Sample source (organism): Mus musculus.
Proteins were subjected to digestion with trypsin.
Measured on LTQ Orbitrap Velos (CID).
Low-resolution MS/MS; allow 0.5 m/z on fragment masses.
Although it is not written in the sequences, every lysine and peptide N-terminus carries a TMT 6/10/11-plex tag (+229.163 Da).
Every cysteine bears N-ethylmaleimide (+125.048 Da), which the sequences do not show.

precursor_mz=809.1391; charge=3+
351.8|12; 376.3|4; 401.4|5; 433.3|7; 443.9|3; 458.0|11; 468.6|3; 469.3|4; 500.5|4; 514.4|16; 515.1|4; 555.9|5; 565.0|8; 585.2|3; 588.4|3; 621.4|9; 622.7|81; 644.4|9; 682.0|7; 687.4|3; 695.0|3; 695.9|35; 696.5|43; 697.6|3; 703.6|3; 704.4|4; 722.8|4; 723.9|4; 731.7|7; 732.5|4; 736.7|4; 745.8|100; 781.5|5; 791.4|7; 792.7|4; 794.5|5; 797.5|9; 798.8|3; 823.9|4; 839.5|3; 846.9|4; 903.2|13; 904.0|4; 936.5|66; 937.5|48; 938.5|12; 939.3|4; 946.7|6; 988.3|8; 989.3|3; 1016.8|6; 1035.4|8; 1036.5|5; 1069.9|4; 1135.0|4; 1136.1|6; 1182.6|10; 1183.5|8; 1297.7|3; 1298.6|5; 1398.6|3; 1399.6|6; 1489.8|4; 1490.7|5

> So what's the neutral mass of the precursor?
2424.395 Da, found by subtracting 1.00728 from the m/z and multiplying the difference by 3.

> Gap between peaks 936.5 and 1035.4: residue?
The step is 98.9; valine (V) has residue mass 99.1 and matches it.

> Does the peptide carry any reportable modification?
No modifications to list.

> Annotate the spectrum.
m/z 621.4: y5
m/z 839.5: y7 +SM
m/z 936.5: y8 +P
m/z 468.6: y8(2+)
m/z 1035.4: y9 +V
m/z 1182.6: y10 +F
m/z 1297.7: y11 +D
m/z 1398.6: y12 +T
m/z 351.8: b2(2+) +KD
m/z 401.4: b3(2+) +V
m/z 458.0: b4(2+) +L
m/z 514.4: b5(2+) +L
m/z 565.0: b6(2+) +T
m/z 622.7: b7(2+) +D
m/z 695.9: b8(2+) +F
m/z 1489.8: b9 +V
m/z 745.8: b9(2+)
m/z 903.2: b12(2+) +PSM
m/z 988.3: b14(2+) +AV
m/z 433.3: y3-18
m/z 937.5: y8+i
m/z 1036.5: y9+i
m/z 1183.5: y10+i

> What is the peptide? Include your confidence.
KDVLLTDFVPSMAVYIR, 0.99

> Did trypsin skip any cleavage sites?
1 skipped, after K1.

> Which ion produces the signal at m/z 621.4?
m/z 621.4 is labelled y5, which refers to the last 5 residues (AVYIR), charge 1+.

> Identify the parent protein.
Dehydrogenase/reductase SDR family member 7B (Dhrs7b, Q99J47), residues 283 to 299.